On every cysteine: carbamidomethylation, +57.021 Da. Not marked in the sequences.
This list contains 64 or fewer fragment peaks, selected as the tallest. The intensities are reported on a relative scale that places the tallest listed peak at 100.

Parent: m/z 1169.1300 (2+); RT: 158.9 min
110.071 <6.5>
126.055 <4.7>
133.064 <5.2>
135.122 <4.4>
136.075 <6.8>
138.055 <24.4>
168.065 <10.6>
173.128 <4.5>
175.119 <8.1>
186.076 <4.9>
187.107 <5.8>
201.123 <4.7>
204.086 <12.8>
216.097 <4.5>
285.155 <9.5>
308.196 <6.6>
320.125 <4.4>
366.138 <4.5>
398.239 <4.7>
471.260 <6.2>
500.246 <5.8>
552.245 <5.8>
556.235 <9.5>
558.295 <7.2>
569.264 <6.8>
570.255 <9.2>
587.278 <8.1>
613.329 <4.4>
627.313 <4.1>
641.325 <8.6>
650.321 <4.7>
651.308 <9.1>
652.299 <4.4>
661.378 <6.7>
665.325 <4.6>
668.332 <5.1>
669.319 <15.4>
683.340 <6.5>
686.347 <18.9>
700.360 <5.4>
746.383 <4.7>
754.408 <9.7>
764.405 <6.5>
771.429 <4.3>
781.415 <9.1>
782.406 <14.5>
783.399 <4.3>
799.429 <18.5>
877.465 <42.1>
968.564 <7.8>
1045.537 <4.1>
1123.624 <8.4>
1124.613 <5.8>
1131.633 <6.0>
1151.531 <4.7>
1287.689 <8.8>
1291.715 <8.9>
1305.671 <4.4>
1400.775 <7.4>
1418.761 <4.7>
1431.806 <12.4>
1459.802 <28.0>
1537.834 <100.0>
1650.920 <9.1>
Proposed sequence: VSSQGNLIPARPAPAPPLYSSLT selected as M+1
P(correct): 90%
Modified residues: none; Formula: C105H170N28O32; Matched intensity: 58%; Bonds covered: 6 of 22; Protein match: Disintegrin and metalloproteinase domain-containing protein 9 (ADAM9, Q13443); Taxon: Homo sapiens; Observed mass: 2336.245 Da (M+1 peak); Order not fixed by the main ion series: V1-S2, S3-L7, P9-R11, P12-A13, P14-A15, P16-T23
Fragment annotation: 136.075 -> immonium Y; 173.128 -> SL-CO internal; 187.107 -> b2; 201.123 -> SL internal; 216.097 -> SQ internal; 285.155 -> GNL internal; 308.196 -> PPL internal; 398.239 -> GNLI internal; 471.260 -> PPLY internal; 556.235 -> b6-NH3; 558.295 -> PPLYS internal; 668.332 -> b7-H2O; 669.319 -> b7-NH3; 686.347 -> b7; 771.429 -> a8; 781.415 -> b8-H2O; 782.406 -> b8-NH3; 799.429 -> b8; 877.465 -> y8; 1123.624 -> b11; 1291.715 -> b13; 1431.806 -> a15; 1459.802 -> b15; 1537.834 -> y15; 1650.920 -> y16

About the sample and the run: Taxon: Homo sapiens. Peptides were fragmented with HCD.